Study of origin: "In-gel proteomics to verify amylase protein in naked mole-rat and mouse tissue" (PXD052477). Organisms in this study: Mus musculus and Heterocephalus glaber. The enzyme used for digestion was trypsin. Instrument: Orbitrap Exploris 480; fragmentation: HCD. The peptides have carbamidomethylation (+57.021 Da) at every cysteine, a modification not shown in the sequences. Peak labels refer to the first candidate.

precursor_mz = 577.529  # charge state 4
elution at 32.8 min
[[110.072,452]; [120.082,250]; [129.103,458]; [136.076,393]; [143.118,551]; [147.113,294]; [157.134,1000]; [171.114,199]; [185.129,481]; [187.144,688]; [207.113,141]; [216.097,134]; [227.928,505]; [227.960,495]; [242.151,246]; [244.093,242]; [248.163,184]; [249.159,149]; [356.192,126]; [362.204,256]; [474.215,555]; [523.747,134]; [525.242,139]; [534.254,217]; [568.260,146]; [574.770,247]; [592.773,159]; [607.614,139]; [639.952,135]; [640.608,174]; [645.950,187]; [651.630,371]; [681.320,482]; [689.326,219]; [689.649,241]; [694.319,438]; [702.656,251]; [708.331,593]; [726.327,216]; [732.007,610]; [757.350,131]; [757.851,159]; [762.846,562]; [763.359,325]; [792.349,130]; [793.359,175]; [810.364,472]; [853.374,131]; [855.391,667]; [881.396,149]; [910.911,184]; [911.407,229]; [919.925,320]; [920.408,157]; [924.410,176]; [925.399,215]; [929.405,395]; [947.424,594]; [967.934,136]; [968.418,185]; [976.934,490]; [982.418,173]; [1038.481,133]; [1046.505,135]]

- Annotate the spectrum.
  a2 (157.134); y15 2+ (855.391); y20 3+ (732.007); y8 (947.424); y19 3+ (708.331); y13 2+ (762.846); y8 2+ (474.215); int(GL-CO) (143.118); y17 2+ (976.934); y6 (681.320); b2 (185.129); y7 (810.364); y1-H2O (129.103); H immonium (110.072); y12 2+ (694.319); y8-H2O (929.405); y17 3+ (651.630); y16 2+ (919.925); y1 (147.113); y3 (362.204); F immonium (120.082); b3 (242.151); int(NE) (244.093); y16-NH3 2+ (911.407); y18 3+ (689.326); y5 (534.254); int(GL) (171.114); y17-NH3 2+ (968.418); y2 (248.163); y16-H2O 2+ (910.911); y17-H2O 2+ (967.934); y9 (1046.505); int(NT) (216.097); y9 2+ (523.747); y7-H2O (792.349); int(AGLN) (356.192)

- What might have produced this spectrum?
  IAGLNEGQHGFHVHEFGDNTK - firm

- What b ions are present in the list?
  b2 and b3.

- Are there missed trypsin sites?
  It has none.

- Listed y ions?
  y1, y2, y3, y5, y6, y7, y8, y9, y12, y13, y15, y16, y17, y18, y19 and y20.

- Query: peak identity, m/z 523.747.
  mz=523.747; ion=y9 2+; description=the last 9 residues (VHEFGDNTK), charge 2+